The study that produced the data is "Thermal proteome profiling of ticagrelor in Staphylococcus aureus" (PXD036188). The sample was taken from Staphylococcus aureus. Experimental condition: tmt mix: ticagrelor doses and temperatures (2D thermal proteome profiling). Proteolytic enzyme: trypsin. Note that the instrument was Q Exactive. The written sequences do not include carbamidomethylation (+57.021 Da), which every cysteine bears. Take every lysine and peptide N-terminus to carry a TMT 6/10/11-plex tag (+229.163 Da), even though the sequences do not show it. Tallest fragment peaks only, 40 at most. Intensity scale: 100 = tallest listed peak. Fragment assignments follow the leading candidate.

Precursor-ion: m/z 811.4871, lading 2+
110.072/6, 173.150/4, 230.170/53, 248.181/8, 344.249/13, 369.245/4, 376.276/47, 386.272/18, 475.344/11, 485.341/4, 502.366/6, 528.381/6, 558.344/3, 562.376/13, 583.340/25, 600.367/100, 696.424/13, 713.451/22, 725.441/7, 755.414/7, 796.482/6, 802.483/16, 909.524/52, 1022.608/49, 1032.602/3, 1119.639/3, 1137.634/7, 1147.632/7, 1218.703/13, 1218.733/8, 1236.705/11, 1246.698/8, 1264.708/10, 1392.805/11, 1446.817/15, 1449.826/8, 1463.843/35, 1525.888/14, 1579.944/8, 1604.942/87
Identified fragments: {"y1 +K": 376.276, "y2 +V": 475.344, "y3 +S": 562.376, "y4 +Y": 725.441, "y6 +PS": 909.524, "y7 +I": 1022.608, "y8 +D": 1137.634, "y9 +V": 1236.705, "b1 +R": 386.272, "b2 +V": 485.341, "b3 +D": 600.367, "b4 +I": 713.451, "b8": 1147.632, "b9 +V": 1246.698, "y9-18": 1218.703, "b3-17": 583.340, "b4-17": 696.424, "a8": 1119.639, "prec-18^2+": 802.483, "tag ion": 230.170}
Potential peptides: {"RVDIPSYSVK": "99%"}
Matched intensity: 65%; Bonds covered: 8 of 9; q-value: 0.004; Protein match: Small ribosomal subunit protein uS4 (rpsD, P66562); Residues: 125-134; Protein's organism: Staphylococcus aureus; Neutral mass: 1620.960 Da; Order not shown by the fragments: P5-S6